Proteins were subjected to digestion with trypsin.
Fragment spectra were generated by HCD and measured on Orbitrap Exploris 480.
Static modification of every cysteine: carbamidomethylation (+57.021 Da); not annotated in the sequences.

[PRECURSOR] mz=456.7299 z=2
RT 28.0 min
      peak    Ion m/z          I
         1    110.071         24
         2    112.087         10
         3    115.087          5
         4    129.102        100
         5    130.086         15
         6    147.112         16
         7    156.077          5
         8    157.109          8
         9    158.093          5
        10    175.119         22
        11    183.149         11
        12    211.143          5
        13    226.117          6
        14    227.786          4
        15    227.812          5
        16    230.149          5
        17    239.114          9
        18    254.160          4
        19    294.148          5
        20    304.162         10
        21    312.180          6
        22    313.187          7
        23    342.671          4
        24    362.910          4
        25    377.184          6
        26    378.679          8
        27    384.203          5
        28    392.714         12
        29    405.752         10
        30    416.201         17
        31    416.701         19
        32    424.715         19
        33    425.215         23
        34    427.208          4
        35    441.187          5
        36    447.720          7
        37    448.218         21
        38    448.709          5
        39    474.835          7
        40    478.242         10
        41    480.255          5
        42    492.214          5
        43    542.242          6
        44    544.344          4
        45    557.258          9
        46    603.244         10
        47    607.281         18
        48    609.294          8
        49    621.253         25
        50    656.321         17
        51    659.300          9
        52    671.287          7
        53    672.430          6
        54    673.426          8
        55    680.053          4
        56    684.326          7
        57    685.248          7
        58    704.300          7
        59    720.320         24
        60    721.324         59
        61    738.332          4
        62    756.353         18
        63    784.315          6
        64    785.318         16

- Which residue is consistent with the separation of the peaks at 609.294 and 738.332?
  It works out to 129.038, which fits glutamate (E) (residue mass 129.043).

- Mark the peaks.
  [(175.12, "y1"), (304.16, "y2"), (659.30, "y5"), (756.35, "y6"), (378.68, "y6(2+)"), (254.16, "b2"), (480.26, "b4"), (609.29, "b5"), (738.33, "b6"), (157.11, "y1-18"), (158.09, "y1-17"), (720.32, "b6-18"), (721.32, "b6-17"), (447.72, "prec-18(2+)"), (448.22, "prec-17(2+)"), (112.09, "immonium R-17")]

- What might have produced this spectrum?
    RPPEEER, 0.98

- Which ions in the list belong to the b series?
  b2, b4, b5 and b6.

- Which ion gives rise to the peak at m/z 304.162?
  Ion y2 is the peak at m/z 304.162: the last 2 residues (ER), charge 1+.